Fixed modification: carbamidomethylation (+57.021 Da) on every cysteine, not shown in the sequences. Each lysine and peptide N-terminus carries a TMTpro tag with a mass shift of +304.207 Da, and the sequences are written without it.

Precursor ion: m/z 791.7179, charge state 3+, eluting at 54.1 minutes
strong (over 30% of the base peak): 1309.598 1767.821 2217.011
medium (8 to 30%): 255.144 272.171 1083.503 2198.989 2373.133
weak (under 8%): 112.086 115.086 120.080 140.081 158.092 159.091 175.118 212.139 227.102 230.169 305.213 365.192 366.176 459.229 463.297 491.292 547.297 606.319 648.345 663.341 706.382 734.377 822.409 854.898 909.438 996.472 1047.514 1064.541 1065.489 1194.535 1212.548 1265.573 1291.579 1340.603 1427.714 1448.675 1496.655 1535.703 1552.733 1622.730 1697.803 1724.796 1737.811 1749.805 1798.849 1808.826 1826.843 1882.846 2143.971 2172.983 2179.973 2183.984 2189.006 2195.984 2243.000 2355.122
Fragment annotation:
ion	m/z
R-NH3 immonium	112.086
F immonium	120.080
y_1-NH3+	158.092
W immonium	159.091
y_1+	175.118
internal PE	227.102
y_2-NH3+	255.144
y_2+	272.171
cleaved tag	305.213
a_1+	463.297
b_1+	491.292
y_4+	547.297
b_2+	606.319
y_5+	648.345
b_3+	663.341
a_4+	706.382
b_4+	734.377
y_7+	822.409
y_8+	909.438
y_9+	996.472
b_7-NH3+	1047.514
b_7+	1064.541
y_10-H2O+	1065.489
y_10+	1083.503
y_11-H2O+	1194.535
y_11+	1212.548
y_12-H2O+	1291.579
y_12+	1309.598
y_13-NH3+	1448.675
y_14-NH3+	1535.703
y_14+	1552.733
y_15-NH3+	1622.730
y_17-H2O+	1749.805
y_17+	1767.821
a_15+	1798.849
b_15-H2O+	1808.826
b_15+	1826.843
y_18+	1882.846
prec+	2373.133
ID: WDGASSRPESSSSSTFQPR
How sure: confident
Mods: only the fixed ones; Monoisotopic mass: 2372.1318 Da; Protein: Cullin-7 (Cul7, Q8VE73); Protein positions: 311-329; Species: Mus musculus

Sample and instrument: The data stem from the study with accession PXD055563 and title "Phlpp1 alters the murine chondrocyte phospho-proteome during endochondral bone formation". Source species: Mus musculus. Sample details: material: chondrocytes; extract: total protein (unenriched); fraction: 12. Cleaved with trypsin. Acquired on Orbitrap Fusion Lumos.